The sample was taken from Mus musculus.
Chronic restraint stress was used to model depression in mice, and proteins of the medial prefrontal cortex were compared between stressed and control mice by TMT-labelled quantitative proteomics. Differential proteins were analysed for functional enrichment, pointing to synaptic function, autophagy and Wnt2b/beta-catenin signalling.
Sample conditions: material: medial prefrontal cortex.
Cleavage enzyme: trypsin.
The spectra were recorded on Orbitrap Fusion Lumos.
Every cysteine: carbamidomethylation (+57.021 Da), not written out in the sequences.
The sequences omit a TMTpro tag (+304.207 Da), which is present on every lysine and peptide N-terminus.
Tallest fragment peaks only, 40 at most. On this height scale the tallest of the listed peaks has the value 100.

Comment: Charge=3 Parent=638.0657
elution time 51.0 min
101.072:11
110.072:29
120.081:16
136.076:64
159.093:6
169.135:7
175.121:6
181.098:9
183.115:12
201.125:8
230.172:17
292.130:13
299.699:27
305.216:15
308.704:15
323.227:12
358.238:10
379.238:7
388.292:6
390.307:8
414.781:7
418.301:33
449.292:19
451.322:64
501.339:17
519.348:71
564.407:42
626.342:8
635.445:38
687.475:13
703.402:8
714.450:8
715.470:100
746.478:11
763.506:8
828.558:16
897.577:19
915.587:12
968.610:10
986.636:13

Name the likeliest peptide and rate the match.
ITPVLSAYQALK
Confidence in the match: confident

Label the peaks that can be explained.
- imm. Q, 101.072
- imm. Y, 136.076
- internal LS-H2O, 183.115
- internal LS, 201.125
- internal YQ, 292.130
- intact tag, 305.216
- a(1), 390.307
- b(1), 418.301
- y(1), 451.322
- b(2)-H2O, 501.339
- b(2), 519.348
- y(2), 564.407
- y(3), 635.445
- a(4), 687.475
- b(4), 715.470
- y(4)-NH3, 746.478
- y(4), 763.506
- b(5), 828.558
- b(6)-H2O, 897.577
- b(6), 915.587
- b(7)-H2O, 968.610